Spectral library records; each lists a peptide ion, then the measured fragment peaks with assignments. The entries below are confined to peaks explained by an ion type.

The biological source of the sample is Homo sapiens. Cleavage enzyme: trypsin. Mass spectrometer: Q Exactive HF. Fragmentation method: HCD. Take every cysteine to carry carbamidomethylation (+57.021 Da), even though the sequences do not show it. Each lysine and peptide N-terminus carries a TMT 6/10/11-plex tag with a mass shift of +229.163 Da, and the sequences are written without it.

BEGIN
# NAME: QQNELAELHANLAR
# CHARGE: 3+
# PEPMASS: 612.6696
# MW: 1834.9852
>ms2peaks
{110.072, 83} [imm H]
{158.092, 8} [y1-NH3+]
{175.119, 33} [y1+]
{181.108, 8} [internal-HA-CO]
{186.087, 10} [internal-AN]
{201.087, 6} [internal-AE]
{209.103, 17} [internal-HA]
{229.130, 8} [y2-NH3+]
{230.170, 18} [intact tag]
{246.156, 6} [y2+]
{251.150, 9} [internal-LH]
{299.171, 10} [internal-ANL]
{323.146, 6} [internal-HAN]
{330.233, 8} [a1+]
{341.193, 18} [y6++]
{358.228, 26} [b1+]
{436.230, 8} [internal-LHAN]
{456.256, 7} [y4-NH3+]
{473.283, 21} [y4+]
{486.287, 35} [b2+]
{544.320, 72} [y5+]
{572.335, 9} [a3+]
{600.330, 43} [b3+]
{681.379, 46} [y6+]
{701.378, 26} [a4+]
{729.373, 100} [b4+]
{794.462, 22} [y7+]
{814.461, 9} [a5+]
{842.457, 34} [b5+]
{913.494, 26} [b6+]
{923.506, 13} [y8+]
{994.543, 19} [y9+]
{1014.540, 6} [a7+]
{1042.536, 28} [b7+]
END
Chance of being right: 99%

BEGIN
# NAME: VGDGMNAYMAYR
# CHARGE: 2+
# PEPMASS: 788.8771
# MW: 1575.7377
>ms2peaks
{136.076, 53} [imm Y]
{158.092, 14} [y1-NH3+]
{175.119, 35} [y1+]
{207.113, 8} [internal-AY-CO]
{230.170, 100} [intact tag]
{235.108, 7} [internal-AY]
{301.244, 22} [a1+]
{321.156, 13} [y2-NH3+]
{329.238, 13} [b1+]
{338.182, 6} [y2+]
{366.148, 5} [internal-AYM]
{386.260, 6} [b2+]
{501.287, 30} [b3+]
{558.309, 17} [b4+]
{661.354, 6} [a5+]
{689.349, 16} [b5+]
{774.360, 6} [y6+]
{803.392, 30} [b6+]
{846.435, 9} [a7+]
{874.429, 35} [b7+]
{1009.497, 7} [a8+]
{1037.492, 18} [b8+]
{1076.465, 48} [y9+]
{1168.534, 7} [b9+]
{1248.513, 16} [y11+]
END
Chance of being right: 99%